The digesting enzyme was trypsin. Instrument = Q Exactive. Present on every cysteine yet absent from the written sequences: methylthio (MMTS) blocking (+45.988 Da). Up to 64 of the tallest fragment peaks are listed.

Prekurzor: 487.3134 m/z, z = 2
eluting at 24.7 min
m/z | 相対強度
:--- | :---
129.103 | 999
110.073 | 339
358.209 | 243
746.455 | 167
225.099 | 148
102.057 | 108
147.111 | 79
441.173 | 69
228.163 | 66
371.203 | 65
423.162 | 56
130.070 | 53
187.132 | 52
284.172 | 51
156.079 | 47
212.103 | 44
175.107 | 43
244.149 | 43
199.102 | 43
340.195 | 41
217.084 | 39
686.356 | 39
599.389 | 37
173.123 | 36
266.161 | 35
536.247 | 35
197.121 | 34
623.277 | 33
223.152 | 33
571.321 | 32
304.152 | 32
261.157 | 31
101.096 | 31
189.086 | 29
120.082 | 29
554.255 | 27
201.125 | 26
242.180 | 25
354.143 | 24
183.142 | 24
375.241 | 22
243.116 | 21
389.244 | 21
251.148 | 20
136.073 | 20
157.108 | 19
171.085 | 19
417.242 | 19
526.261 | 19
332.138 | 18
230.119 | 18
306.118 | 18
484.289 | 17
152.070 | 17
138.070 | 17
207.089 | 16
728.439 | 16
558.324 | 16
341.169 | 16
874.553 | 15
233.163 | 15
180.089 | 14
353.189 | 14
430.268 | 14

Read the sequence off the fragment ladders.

Taking the precursor at m/z 487.3134 with its charge of 2+, we get a neutral mass of 972.612 Da.

y series, read from the C-terminus, starting from water plus a proton (19.018):
y1 147.111: +128.093 = K
y2 261.157: +114.046 = N
y3 358.209: +97.052 = P
y5 599.389: +241.180 = a gap, perhaps K + L/I
y6 746.455: +147.066 = F
y7 874.553: +128.098 = K
From the end of the y ladder to the whole peptide (MH+): 99.07 = V

The steps fix VKF<gap 241.180>PNK, where a mass stands for residues that they leave open.

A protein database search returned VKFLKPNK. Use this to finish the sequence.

Gap 241.180 -> LK (241.179)
Its calculated mass is 972.612 Da, and the precursor gives 972.612.

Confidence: 0.99
Ion assignments:
mz,ion
129.103,y(1)-H2O+
358.209,y(3)+
746.455,y(6)+
147.111,y(1)+
599.389,y(5)+
261.157,y(2)+
120.082,imm F
375.241,b(3)+
874.553,y(7)+
Probable co-eluting peptide: HSESLSEDSISHK/3 at m/z 485.90, with b(2)+ 225.099, y(2)+ 284.172, b(3)+ 354.143, y(3)+ 371.203, b(4)+ 441.173, y(4)+ 484.289, b(5)+ 554.255, y(5)+ 571.321